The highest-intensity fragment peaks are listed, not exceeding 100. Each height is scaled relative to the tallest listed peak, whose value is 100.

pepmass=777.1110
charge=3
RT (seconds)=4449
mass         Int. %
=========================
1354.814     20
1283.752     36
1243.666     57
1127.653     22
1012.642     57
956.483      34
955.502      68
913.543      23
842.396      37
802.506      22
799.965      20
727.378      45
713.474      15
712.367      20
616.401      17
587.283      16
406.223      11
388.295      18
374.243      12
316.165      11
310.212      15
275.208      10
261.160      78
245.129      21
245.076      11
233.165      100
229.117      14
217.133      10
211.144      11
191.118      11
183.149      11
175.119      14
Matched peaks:
233.165	a2
261.160	b2
1012.642	y9
1283.752	y12
802.506	y7
1127.653	y10
245.129	internal PF
1354.814	y13
799.965	y15²⁺
388.295	y3
616.401	y5
587.283	internal PFAGVD
229.117	internal LD
374.243	b3
316.165	internal PFA
245.076	internal DE
211.144	internal PI
183.149	internal PI-CO
275.208	y2
217.133	internal PF-CO
Ranked matches: {"FILLDEPFAGVDPISVIDIKK": "almost certain"}
Matched intensity: 60%
Bonds covered: 11 of 20
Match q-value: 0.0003

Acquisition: The peptides result from digestion with trypsin. Mass spectrometer Q Exactive HF, fragmentation HCD.